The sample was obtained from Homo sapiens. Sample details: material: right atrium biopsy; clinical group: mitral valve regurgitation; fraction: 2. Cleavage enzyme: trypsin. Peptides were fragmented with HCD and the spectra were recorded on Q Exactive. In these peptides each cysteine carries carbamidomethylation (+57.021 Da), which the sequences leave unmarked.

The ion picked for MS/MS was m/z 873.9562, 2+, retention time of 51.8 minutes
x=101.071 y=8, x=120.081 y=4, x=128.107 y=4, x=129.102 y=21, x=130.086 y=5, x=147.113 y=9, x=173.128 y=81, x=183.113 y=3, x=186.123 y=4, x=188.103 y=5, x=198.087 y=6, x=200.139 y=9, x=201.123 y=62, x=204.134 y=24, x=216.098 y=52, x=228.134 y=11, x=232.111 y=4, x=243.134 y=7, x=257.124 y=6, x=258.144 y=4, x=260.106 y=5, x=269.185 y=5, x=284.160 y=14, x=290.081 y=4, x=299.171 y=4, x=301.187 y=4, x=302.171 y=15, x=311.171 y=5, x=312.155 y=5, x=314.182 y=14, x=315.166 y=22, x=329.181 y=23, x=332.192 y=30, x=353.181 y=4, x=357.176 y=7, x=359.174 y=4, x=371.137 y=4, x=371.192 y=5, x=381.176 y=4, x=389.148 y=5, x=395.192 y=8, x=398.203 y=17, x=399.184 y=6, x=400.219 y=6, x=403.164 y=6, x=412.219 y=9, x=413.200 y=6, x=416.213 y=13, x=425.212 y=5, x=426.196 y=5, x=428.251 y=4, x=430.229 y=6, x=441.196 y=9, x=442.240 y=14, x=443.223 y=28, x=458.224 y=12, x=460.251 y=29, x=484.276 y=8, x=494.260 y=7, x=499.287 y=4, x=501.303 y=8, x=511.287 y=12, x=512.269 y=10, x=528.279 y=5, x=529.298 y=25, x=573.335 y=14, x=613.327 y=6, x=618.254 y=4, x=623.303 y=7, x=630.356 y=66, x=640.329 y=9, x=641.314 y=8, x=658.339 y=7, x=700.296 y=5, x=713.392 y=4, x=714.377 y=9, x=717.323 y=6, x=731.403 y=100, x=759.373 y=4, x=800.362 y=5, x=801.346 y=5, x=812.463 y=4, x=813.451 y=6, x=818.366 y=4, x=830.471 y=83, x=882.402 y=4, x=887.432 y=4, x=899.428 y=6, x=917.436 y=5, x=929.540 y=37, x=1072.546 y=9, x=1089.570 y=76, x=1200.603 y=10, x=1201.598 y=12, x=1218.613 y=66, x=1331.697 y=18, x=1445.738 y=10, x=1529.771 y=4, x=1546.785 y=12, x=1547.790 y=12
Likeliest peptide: TVTNLECVVTGLQQGK (0.99)
PTMs: only the fixed ones; Bonds covered: 14 of 15; Organism: Homo sapiens
What each peak is:
- 147.11: y1 +K
- 204.13: y2 +G
- 332.19: y3 +Q
- 460.25: y4 +Q
- 573.34: y5 +L
- 630.36: y6 +G
- 731.40: y7 +T
- 830.47: y8 +V
- 929.54: y9 +V
- 1089.57: y10 +C
- 1218.61: y11 +E
- 1331.70: y12 +L
- 1445.74: y13 +N
- 1546.79: y14 +T
- 201.12: b2 +TV
- 302.17: b3 +T
- 416.21: b4 +N
- 529.30: b5 +L
- 658.34: b6 +E
- 818.37: b7 +C
- 917.44: b8 +V
- 129.10: y1-18
- 130.09: y1-17
- 186.12: y2-18
- 314.18: y3-18
- 315.17: y3-17
- 442.24: y4-18
- 443.22: y4-17
- 613.33: y6-17
- 713.39: y7-18
- 714.38: y7-17
- 812.46: y8-18
- 813.45: y8-17
- 1072.55: y10-17
- 1200.60: y11-18
- 1529.77: y14-17
- 183.11: b2-18
- 284.16: b3-18
- 398.20: b4-18
- 399.18: b4-17
- 511.29: b5-18
- 512.27: b5-17
- 640.33: b6-18
- 641.31: b6-17
- 800.36: b7-18
- 801.35: b7-17
- 899.43: b8-18
- 173.13: a2
- 501.30: a5
- 188.10: TN-28 internal
- 198.09: TN-18 internal
- 200.14: NL-28 internal
- 216.10: TN internal
- 228.13: NL internal
- 232.11: CV-28 internal
- 243.13: LE internal
- 257.12: QQ internal
- 258.14: VTG internal
- 260.11: CV internal
- 290.08: EC internal
- 299.17: GLQ internal
- 311.17: TNL-18 internal
- 329.18: TNL internal
- 357.18: NLE internal
- 359.17: CVV internal
- 371.14: ECV-18 internal
- 389.15: ECV internal
- 400.22: TGLQ internal
- 403.16: LEC internal
- 428.25: VTNL internal
- 458.22: TNLE internal
- 101.07: immonium Q
- 1201.60: y11-18 iso1
- 1547.79: y14 iso1